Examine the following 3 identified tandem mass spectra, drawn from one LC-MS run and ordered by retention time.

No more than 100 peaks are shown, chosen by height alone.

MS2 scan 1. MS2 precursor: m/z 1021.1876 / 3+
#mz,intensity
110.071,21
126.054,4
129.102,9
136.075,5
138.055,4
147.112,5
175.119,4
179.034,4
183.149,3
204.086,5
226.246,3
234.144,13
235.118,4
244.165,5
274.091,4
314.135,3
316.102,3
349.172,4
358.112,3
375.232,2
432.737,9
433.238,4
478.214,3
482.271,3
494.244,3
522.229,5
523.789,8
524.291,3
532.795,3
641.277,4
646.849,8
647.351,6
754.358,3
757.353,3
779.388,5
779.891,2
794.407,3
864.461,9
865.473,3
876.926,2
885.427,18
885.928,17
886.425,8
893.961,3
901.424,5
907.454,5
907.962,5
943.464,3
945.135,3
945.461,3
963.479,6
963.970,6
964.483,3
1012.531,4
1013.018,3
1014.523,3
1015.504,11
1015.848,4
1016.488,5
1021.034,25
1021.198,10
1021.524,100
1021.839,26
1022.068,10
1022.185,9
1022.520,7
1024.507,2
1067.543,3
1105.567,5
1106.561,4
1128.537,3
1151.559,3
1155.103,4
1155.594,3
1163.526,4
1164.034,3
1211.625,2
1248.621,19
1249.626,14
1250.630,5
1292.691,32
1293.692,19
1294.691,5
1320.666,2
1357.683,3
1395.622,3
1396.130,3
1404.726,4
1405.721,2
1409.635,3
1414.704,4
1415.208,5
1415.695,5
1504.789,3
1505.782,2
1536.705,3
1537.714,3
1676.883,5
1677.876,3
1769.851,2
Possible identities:
1. RATLHAVDVTLDPDTAHPHLFLYEDSK | high, 99%
Molecular formula: C137H209N37O43 | Error: +3.4 ppm
Marked peaks:
mz,ion
147.112,y1
234.144,y2
349.172,y3
478.214,y4
641.277,y5
754.358,y6
901.424,y7
1014.523,y8
1151.559,y9
1248.621,y10
779.388,y13(2+)
1769.851,y15
885.427,y15(2+)
864.461,b8
432.737,b8(2+)
482.271,b9(2+)
532.795,b10(2+)
1292.691,b12
646.849,b12(2+)
1504.789,b14
907.454,b17(2+)
1024.507,b19(2+)
1414.704,b25(2+)
129.102,y1-H2O
523.789,b10-H2O(2+)
794.407,b15-H2O(2+)
1015.504,precursor-NH3(3+)
235.118,HP internal
314.135,PDT internal
522.229,PDTAH internal
110.071,H immonium
136.075,Y immonium
433.238,b8(2+)+i
524.291,b10-H2O(2+)+i
647.351,b12(2+)+i
779.891,y13(2+)+i
885.928,y15(2+)+i
886.425,y15(2+)+2i
907.962,b17(2+)+i
1015.848,precursor-NH3(3+)+i
1249.626,y10+i
1250.630,y10+2i
1293.692,b12+i
1294.691,b12+2i
1415.208,b25(2+)+i
1505.782,b14+i

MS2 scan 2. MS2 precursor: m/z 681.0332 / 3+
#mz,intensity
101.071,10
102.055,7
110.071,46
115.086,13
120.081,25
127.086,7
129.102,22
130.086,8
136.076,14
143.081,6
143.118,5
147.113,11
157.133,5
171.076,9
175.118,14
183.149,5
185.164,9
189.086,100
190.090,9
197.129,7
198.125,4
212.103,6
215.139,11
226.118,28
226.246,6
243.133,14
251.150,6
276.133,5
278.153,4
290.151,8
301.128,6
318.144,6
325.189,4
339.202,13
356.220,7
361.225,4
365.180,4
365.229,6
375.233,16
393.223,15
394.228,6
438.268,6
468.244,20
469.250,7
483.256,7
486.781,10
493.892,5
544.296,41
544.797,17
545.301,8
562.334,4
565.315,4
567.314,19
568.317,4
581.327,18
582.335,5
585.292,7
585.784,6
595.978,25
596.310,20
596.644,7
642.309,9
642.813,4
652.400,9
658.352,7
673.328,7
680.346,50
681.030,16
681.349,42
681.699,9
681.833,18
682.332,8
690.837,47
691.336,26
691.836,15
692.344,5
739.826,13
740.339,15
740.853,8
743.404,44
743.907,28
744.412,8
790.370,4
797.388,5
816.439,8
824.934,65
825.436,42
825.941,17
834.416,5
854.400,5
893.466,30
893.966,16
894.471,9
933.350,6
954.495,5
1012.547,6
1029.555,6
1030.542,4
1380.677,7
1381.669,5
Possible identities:
1. AAIHYGILDDRGGLVDVTR | high, 99%
Molecular formula: C89H145N27O28 | Error: +1.2 ppm
Marked peaks:
mz,ion
175.118,y1
375.233,y3
486.781,y9(2+)
544.296,y10(2+)
658.352,y12(2+)
743.404,y14(2+)
824.934,y15(2+)
893.466,y16(2+)
595.978,y16(3+)
143.081,b2
393.223,b4
954.495,b9
115.086,a2
365.229,a4
681.030,precursor(3+)
110.071,H immonium
136.076,Y immonium
394.228,b4+i
544.797,y10(2+)+i
545.301,y10(2+)+2i
596.310,y16(3+)+i
596.644,y16(3+)+2i
743.907,y14(2+)+i
744.412,y14(2+)+2i
825.436,y15(2+)+i
825.941,y15(2+)+2i
893.966,y16(2+)+i
894.471,y16(2+)+2i

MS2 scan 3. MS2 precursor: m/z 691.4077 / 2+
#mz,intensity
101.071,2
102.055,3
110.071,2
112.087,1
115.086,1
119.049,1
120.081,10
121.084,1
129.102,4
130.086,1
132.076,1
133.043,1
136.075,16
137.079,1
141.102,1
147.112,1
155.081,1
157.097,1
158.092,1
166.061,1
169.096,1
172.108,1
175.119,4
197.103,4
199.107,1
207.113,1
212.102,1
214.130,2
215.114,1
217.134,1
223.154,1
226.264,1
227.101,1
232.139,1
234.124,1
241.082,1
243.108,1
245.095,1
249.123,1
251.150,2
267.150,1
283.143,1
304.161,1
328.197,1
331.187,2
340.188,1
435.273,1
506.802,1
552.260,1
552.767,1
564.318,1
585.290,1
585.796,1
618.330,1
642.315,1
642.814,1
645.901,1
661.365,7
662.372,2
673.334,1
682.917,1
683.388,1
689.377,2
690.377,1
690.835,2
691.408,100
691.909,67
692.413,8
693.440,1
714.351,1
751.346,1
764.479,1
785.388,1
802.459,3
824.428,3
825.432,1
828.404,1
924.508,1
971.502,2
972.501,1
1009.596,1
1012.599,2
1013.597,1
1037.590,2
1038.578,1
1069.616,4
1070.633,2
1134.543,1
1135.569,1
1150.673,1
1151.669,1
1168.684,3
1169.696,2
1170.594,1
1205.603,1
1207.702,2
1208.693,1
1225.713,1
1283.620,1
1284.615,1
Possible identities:
1. GRVGPLLAC(cam)LLGR | high, 99%
Molecular formula: C60H108N20O15S | Error: -1.1 ppm
Marked peaks:
mz,ion
175.119,y1
232.139,y2
689.377,y6
802.459,y7
1012.599,y9
506.802,y9(2+)
1069.616,y10
1168.684,y11
214.130,b2
693.440,b7
764.479,b8
924.508,b9
1037.590,b10
1150.673,b11
1207.702,b12
158.092,y1-NH3
215.114,y2-NH3
328.197,y3-NH3
197.103,b2-NH3
1009.596,a10
691.408,precursor(2+)
112.087,R-NH3 immonium
133.043,C(cam) immonium
690.377,y6+i
691.909,precursor(2+)+i
692.413,precursor(2+)+2i
1013.597,y9+i
1151.669,b11+i
1169.696,y11+i

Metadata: Proteins were cut into peptides with trypsin. The mass spectrometer used for acquisition was Orbitrap Exploris 480.